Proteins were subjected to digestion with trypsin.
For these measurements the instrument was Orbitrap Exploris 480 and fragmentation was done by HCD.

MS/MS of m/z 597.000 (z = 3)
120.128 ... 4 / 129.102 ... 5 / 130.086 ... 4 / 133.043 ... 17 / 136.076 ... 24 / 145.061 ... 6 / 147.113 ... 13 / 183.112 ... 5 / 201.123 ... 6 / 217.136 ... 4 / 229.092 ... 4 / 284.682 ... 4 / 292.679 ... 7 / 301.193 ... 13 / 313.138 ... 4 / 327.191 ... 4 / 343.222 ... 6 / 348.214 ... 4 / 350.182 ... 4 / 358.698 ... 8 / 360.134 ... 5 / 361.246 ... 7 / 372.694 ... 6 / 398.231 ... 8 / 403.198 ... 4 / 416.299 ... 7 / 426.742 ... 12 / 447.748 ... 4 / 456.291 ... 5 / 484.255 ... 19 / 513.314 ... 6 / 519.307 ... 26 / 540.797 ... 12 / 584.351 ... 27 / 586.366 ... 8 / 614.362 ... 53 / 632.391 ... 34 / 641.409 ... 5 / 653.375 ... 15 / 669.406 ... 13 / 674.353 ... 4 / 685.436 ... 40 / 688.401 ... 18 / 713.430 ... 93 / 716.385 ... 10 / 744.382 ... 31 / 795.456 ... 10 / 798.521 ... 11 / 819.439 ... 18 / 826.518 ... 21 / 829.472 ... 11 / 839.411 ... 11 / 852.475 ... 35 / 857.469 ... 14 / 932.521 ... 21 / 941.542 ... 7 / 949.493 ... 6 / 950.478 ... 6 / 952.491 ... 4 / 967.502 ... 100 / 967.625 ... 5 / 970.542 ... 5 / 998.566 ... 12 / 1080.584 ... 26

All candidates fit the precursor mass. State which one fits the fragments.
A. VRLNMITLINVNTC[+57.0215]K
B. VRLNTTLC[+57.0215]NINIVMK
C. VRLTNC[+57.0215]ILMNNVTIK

Choice C (VRLTNC[+57.0215]ILMNNVTIK). Series b and y, matched ions: 2 for A, 3 for B and 11 for C.

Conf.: 0.99
Assignments: 129.102 [y1-H2O]; 130.086 [y1-NH3]; 133.043 [imm(C(cam))]; 147.113 [y1]; 292.679 [b5^2+]; 361.246 [y3]; 372.694 [b6^2+]; 584.351 [b5]; 688.401 [y6]; 716.385 [a6]; 744.382 [b6]; 819.439 [y7]; 829.472 [a7]; 857.469 [b7]; 932.521 [y8]; 970.542 [b8]